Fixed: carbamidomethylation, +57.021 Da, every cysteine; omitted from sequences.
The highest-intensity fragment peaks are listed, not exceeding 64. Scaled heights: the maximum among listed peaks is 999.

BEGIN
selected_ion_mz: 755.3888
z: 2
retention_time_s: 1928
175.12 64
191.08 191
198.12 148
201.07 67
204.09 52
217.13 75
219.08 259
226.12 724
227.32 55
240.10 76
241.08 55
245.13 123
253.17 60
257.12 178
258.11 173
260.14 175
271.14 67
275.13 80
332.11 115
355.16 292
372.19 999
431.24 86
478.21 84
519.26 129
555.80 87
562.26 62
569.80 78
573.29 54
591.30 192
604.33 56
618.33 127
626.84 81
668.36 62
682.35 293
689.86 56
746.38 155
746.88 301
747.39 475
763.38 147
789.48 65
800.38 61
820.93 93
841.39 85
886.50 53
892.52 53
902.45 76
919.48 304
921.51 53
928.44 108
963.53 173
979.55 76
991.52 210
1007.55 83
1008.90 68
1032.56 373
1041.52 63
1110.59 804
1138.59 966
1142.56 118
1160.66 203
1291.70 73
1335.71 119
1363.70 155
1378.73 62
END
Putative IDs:
#1 MSMKIRPFFPQQ (prob. 99%)
Mods: none
Elemental formula: C69H108N18O16S2
Precursor mass error: -0.1 ppm
Intensity explained: 78%
Bond coverage: 10 of 11
Neutral mass: 1508.763 Da
Labelled peaks: 191.08 a2, 198.12 int PQ-28, 201.07 b2-18, 217.13 int PF-28, 219.08 b2, 226.12 int PQ, 245.13 int PF, 257.12 y2-18, 258.11 y2-17, 260.14 int MK, 275.13 y2, 332.11 b3-18, 355.16 y3-17, 372.19 y3, 478.21 b4, 519.26 y4, 569.80 b9^2+, 573.29 b5-18, 591.30 b5, 618.33 b10^2+, 682.35 b11^2+, 689.86 y11^2+, 746.38 precursor-18^2+, 746.88 precursor-17^2+, 763.38 y6, 902.45 y7-17, 919.48 y7, 963.53 a8, 991.52 b8, 1032.56 y8, 1110.59 a9, 1138.59 b9, 1160.66 y9, 1291.70 y10, 1363.70 b11, 1378.73 y11
Likely co-fragmented peptide: AAQVTIQSSGTFSSK (2+, m/z 756.39): 271.14 b3, 800.38 y8, 928.44 y9, 1041.52 y10, 1142.56 y11

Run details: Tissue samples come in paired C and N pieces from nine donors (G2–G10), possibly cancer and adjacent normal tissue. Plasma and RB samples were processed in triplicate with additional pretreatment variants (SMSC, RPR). Sample details: material: plasma. Peptides were generated by digestion with trypsin. The data were collected using HCD fragmentation.